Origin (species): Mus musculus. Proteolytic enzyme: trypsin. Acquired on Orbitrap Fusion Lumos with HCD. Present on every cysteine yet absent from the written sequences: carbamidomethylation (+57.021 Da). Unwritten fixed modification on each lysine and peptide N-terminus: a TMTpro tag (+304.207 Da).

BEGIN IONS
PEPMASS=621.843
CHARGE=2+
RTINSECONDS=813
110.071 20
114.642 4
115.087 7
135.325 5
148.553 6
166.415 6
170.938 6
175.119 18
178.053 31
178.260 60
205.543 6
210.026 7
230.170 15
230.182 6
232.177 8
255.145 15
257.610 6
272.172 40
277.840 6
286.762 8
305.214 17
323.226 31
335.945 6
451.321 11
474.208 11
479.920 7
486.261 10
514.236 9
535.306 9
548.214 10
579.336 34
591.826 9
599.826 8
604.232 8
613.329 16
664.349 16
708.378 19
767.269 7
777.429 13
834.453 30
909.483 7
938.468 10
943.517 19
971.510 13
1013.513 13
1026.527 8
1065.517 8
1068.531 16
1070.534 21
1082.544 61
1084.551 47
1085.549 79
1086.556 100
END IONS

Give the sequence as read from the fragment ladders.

The precursor sits at m/z 621.843 with charge 2+, so the neutral mass is 1241.671 Da.

Start at 19.018 (water plus a proton) and follow the y series from the C-terminus:
y1 175.119: +156.101 = R
y2 272.172: +97.053 = P
y(n) 579.336: +307.164 = a gap of unknown composition
y(n) 708.378: +129.042 = E
Going from the last y ion to the whole peptide (MH+): 534.30 = a gap that could be E + T, or M + V, after taking off the terminal +304.21

Beginning at a proton (1.007), read the b ions from the N-terminus:
b2 535.306: +534.299 = a gap that could be E + T, or M + V, after taking off the terminal +304.21
b3 664.349: +129.043 = E
b4 777.429: +113.080 = L/I
b5 834.453: +57.024 = G
b6 971.510: +137.057 = H
Step from the final b ion to the whole peptide (MH+ - H2O): 253.16 = a gap that could be P + R

Sequence with mass gaps: <534.299>ELGHPR. Read L as L or I.

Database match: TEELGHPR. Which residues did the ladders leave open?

534.299 Da is (tmtpro)-TE, whose residues add up to 534.297.
Total: 1241.669 Da calculated, 1241.671 Da from the precursor.

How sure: confident, 99%
Identified fragments:
immonium H	110.071
y1+	175.119
y2-NH3+	255.145
y2+	272.172
cleaved tag	305.214
b6++	486.261
b2+	535.306
y5+	579.336
p-NH3++	613.329
b3+	664.349
y6+	708.378
b4+	777.429
b5+	834.453
a6+	943.517
b6+	971.510